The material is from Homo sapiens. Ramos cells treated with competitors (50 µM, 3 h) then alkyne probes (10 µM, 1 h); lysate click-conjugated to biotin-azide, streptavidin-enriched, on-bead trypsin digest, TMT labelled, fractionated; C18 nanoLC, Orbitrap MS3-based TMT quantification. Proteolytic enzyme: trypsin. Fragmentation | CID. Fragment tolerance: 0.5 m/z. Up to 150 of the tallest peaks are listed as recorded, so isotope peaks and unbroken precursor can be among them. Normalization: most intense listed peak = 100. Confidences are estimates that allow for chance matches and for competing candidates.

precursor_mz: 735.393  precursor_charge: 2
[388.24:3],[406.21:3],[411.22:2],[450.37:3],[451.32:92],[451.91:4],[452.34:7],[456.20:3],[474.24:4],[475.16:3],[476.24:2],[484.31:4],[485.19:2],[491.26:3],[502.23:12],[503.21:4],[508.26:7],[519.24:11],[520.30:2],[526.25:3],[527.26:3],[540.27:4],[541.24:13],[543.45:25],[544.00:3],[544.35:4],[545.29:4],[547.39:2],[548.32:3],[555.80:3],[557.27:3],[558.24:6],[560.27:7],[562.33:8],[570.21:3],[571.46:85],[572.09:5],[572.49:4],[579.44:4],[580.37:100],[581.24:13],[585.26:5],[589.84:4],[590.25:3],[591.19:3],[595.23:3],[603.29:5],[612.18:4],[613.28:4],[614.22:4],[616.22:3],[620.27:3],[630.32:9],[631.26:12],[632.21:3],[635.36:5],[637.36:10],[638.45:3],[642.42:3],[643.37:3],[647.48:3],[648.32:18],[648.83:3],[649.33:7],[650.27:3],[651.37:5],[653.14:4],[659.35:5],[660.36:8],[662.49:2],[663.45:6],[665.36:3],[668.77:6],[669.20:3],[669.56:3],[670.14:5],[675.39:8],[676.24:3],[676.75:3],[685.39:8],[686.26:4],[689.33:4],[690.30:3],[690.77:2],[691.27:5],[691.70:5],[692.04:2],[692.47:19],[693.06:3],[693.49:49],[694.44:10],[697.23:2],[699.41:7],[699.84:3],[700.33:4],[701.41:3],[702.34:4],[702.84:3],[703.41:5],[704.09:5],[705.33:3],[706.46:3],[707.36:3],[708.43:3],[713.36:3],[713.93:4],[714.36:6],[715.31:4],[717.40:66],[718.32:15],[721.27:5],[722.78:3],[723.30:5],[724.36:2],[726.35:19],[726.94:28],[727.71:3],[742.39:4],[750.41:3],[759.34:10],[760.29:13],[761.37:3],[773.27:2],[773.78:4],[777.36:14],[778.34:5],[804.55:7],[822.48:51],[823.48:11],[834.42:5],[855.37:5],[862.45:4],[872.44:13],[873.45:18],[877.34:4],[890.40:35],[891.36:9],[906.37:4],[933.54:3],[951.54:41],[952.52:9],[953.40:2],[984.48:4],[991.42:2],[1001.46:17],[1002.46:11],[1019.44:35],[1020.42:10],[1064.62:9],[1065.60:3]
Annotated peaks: 406.21 b4, 451.32 y1, 502.23 b5-17, 503.21 b5-17 M+1, 519.24 b5, 520.30 b5 M+1, 562.33 y2-18, 580.37 y2, 581.24 y2 M+1, 630.32 b6-18, 631.26 b6-17, 632.21 b6-17 M+1, 648.32 b6, 693.49 y3, 694.44 y3 M+1, 726.35 parent-18^2+, 759.34 b7-18, 760.29 b7-17, 761.37 b7-17 M+1, 777.36 b7, 778.34 b7 M+1, 822.48 y4, 823.48 y4 M+1, 872.44 b8-18, 873.45 b8-17, 890.40 b8, 891.36 b8 M+1, 933.54 y5-18, 951.54 y5, 952.52 y5 M+1, 1001.46 b9-18, 1019.44 b9, 1020.42 b9 M+1, 1064.62 y6, 1065.60 y6 M+1
Likeliest peptide: SGFNLEELEK(tmtpro)
P(correct): 0.99
Mods: a TMTpro tag on K10
Cleavages seen: 6 of 9
Protein: Guanine nucleotide-binding protein-like 3 (GNL3, Q9BVP2)
Residues: 425-434
Species: Homo sapiens
Neutral mass: 1468.771 Da
Stretches of unproven order: S1-N4